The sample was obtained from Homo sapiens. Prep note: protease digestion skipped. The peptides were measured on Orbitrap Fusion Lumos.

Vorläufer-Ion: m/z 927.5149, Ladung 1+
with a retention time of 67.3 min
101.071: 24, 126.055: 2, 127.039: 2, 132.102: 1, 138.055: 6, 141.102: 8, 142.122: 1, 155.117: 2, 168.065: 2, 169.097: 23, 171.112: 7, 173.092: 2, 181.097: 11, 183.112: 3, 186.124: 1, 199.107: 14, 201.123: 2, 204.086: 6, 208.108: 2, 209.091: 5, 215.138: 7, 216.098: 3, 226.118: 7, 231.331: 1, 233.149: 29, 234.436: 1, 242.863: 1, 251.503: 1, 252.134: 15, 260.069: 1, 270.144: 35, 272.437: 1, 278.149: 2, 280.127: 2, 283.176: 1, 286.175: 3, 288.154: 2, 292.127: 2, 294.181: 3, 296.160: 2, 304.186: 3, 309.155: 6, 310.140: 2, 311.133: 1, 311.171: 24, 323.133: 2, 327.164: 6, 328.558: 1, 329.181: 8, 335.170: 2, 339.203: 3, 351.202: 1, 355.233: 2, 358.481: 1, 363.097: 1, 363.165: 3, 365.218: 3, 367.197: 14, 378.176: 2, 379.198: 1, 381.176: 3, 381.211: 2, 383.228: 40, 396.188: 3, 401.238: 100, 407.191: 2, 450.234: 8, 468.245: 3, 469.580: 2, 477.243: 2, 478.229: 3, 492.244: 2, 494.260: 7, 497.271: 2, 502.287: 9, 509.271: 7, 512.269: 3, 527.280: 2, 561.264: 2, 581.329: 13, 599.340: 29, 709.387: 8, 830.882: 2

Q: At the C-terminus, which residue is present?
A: L/I (leucine or isoleucine).

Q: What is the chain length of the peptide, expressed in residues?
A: The peptide is 9 residues long.

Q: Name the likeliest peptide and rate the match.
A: LSQPTPATL (near certain, 99%)

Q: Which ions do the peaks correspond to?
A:
| m/z | ion |
|---|---|
| 101.071 | imm Q |
| 132.102 | y1 |
| 141.102 | int. PA-CO |
| 169.097 | int. PA |
| 171.112 | int. PT-CO |
| 173.092 | int. AT |
| 181.097 | int. PT-H2O |
| 199.107 | int. PT |
| 201.123 | b2 |
| 215.138 | y2-H2O |
| 216.098 | int. SQ |
| 226.118 | int. QP |
| 233.149 | y2 |
| 252.134 | int. TPA-H2O |
| 270.144 | int. TPA |
| 278.149 | int. PTP-H2O |
| 286.175 | y3-H2O |
| 296.160 | int. PTP |
| 304.186 | y3 |
| 309.155 | int. QPT-H2O |
| 327.164 | int. QPT |
| 329.181 | b3 |
| 367.197 | int. PTPA |
| 383.228 | y4-H2O |
| 401.238 | y4 |
| 468.245 | int. PTPAT |
| 502.287 | y5 |
| 509.271 | b5-H2O |
| 527.280 | b5 |
| 581.329 | y6-H2O |
| 599.340 | y6 |
| 709.387 | y7-H2O |

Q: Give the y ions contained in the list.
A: y1, y2, y3, y4, y5 and y6.

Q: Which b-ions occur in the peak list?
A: b2, b3 and b5.